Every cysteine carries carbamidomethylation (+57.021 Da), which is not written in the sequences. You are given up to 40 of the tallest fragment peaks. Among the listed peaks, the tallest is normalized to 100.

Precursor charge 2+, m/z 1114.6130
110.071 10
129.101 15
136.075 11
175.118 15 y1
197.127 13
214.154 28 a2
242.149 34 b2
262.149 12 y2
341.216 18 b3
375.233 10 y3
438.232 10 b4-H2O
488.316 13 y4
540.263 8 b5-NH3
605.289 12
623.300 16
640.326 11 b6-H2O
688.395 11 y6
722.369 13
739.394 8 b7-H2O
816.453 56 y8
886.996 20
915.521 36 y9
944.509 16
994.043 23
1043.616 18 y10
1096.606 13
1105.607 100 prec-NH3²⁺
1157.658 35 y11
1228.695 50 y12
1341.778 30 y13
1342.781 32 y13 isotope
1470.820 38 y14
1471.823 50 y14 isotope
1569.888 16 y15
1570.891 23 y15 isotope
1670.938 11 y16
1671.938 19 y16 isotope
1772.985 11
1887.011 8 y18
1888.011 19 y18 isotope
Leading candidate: QLVDTTVELANKVGAAEIISR picked at isotope +1 (0.90)
PTMs: none
Molecular formula: C96H167N27O33
Explained intensity: 81%
Bonds covered: 16 of 20
Observed mass: 2227.211 Da (M+1 peak)
Order taken from the database: Q1-L2, D4-T5, G14-A15, A16-E17

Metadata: Material from Homo sapiens was analysed. Proteins were proteolysed with trypsin. Fragmentation | HCD.